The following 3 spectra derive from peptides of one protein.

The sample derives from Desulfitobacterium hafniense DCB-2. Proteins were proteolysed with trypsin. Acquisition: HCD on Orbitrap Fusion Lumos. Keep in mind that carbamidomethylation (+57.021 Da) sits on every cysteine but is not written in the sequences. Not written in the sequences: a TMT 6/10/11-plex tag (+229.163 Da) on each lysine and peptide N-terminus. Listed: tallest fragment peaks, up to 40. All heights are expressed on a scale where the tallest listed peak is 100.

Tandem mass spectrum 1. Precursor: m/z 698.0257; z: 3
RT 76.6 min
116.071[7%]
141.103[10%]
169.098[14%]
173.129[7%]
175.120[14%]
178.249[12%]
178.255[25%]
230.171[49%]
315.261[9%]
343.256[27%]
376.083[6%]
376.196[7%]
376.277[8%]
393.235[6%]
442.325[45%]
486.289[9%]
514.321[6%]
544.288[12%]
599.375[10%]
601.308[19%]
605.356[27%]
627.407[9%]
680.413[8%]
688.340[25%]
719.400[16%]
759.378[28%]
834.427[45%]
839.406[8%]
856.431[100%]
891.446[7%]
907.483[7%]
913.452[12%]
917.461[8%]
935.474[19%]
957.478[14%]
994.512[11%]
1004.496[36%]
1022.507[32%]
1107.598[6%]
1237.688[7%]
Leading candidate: LVM(diox)NDTSITPASGPAGGSR, 0.90
Fragment annotation: int. PA-CO 141.103, int. PA 169.098, y1 175.120, whole tag 230.171, a1 315.261, b1 343.256, y4 376.196, b2 442.325, y6 544.288, y7 601.308, b3 605.356, y8 688.340, b4 719.400, y9 759.378, b5 834.427, y10-NH3 839.406, y10 856.431, a6 907.483, b6-H2O 917.461, b6 935.474, y11 957.478, a7 994.512, b7-H2O 1004.496, b7 1022.507

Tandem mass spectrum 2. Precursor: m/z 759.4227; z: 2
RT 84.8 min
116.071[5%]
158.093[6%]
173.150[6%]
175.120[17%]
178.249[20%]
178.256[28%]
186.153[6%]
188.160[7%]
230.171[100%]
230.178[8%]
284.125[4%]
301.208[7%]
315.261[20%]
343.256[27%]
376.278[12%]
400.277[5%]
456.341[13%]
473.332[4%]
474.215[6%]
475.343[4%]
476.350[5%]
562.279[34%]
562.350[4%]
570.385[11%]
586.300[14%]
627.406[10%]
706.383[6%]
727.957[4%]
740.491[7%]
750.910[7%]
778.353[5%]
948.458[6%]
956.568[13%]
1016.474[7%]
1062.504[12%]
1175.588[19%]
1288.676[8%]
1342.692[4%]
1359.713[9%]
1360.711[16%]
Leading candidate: IINGITDACGVR, 0.99
Fragment annotation: y1-NH3 158.093, y1 175.120, whole tag 230.171, a1 315.261, b1 343.256, b2 456.341, y4-NH3 474.215, y5 562.279, b3 570.385, b4 627.406, b5 740.491, precursor-NH3^2 750.910, y7 778.353, y9 948.458, b7 956.568, y10 1062.504, y11 1175.588

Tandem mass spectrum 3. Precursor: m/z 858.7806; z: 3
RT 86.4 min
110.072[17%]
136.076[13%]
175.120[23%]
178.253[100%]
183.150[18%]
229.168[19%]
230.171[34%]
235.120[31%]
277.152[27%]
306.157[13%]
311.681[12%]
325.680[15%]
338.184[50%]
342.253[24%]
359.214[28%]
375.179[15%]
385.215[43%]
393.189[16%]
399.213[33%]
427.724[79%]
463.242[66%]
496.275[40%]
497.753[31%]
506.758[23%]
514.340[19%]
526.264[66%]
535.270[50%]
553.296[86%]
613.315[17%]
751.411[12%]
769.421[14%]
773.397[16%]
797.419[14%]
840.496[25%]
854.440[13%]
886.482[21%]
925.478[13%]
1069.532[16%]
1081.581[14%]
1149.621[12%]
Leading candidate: EHGPFGASGVGEAPLTSPHASIIN, 0.99
Fragment annotation: imm. H 110.072, whole tag 230.171, int. PH 235.120, b3^2 277.152, int. PHA 306.157, b4^2 325.680, b1 359.214, int. SPHA 393.189, b5^2 399.213, b6^2 427.724, b7^2 463.242, b2 496.275, b8-H2O^2 497.753, b8^2 506.758, b9-H2O^2 526.264, b9^2 535.270, b3 553.296, b11^2 613.315, y7 751.411, a5 769.421, y16-NH3^2 773.397, b5 797.419, b6 854.440, b7 925.478, b9 1069.532

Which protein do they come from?
Aldehyde oxidase and xanthine dehydrogenase molybdopterin binding (Dhaf_3146, B8G1B6).

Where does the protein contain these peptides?
LVMNDTSITPASGPAGGSR (681-699), EHGPFGASGVGEAPLTSPHASIIN (859-882), IINGITDACGVR (880-891).

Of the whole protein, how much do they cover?
Residue count: 52 covered of 910 total (6%).